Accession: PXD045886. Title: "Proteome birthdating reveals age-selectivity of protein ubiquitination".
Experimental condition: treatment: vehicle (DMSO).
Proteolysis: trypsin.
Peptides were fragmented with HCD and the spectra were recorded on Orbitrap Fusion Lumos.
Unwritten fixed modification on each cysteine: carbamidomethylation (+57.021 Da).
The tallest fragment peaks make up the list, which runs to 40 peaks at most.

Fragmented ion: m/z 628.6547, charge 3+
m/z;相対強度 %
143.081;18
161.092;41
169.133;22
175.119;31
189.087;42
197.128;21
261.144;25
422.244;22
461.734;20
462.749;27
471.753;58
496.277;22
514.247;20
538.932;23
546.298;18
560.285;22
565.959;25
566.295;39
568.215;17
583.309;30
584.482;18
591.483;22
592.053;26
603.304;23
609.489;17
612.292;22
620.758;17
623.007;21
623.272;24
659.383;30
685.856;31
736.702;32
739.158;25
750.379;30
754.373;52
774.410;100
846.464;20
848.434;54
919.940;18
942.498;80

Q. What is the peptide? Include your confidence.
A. TSPVEGLSGNPADLEK[GG]R - confident

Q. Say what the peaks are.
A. y1 175.119, y3 546.298, y4 659.383, y5 774.410, y7 942.498, y7(2+) 471.753, y12(2+) 685.856, y13(2+) 750.379, y15(2+) 848.434, y15(3+) 565.959, b2 189.087, b5 514.247, y7-18(2+) 462.749, a2 161.092, int. PV-28 169.133, int. PV 197.128, int. PVEGL 496.277, int. PVEGLS 583.309, y15(3+) M+1 566.295